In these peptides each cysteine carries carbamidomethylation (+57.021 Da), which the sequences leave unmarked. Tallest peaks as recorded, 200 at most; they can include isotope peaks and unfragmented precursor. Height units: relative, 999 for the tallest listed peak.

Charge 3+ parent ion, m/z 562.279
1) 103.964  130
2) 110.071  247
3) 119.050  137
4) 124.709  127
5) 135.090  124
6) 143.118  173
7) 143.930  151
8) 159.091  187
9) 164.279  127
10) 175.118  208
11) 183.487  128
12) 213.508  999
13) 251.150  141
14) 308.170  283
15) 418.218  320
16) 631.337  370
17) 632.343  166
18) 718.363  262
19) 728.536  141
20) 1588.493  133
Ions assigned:
| m/z | ion |
|---|---|
| 175.118 | y1 +R |
| 418.218 | y3 +WG |
| 631.337 | y6 +GGV |
| 718.363 | y7 +S |
| 308.170 | b3 +GIH |
| 143.118 | a2 |
| 251.150 | internal-IH |
| 110.071 | immonium H |
| 159.091 | immonium W |
| 632.343 | y6 M+1 |
First choice: GIHLLDCGTSGGVWGR (0.90)
Formula: C72H113N23O22S | Bond coverage: 5 of 15 | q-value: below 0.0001 | Source protein: 6-phosphogluconate dehydrogenase (Decarboxylating) (gnd2, A0A2I7W5K9) | Position in protein: 113-128 | Organism: Mycobacterium tuberculosis | Measured neutral mass: 1683.815 Da

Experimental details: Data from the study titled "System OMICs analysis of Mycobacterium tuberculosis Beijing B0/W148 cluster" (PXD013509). The biological source of the sample is Mycobacterium tuberculosis. Recorded for this sample: material: cells; medium: Middlebrook 7H9 with OADC; extract: whole-cell lysate, in-gel trypsin digest. Digestion: trypsin. Instrument of acquisition: Q Exactive.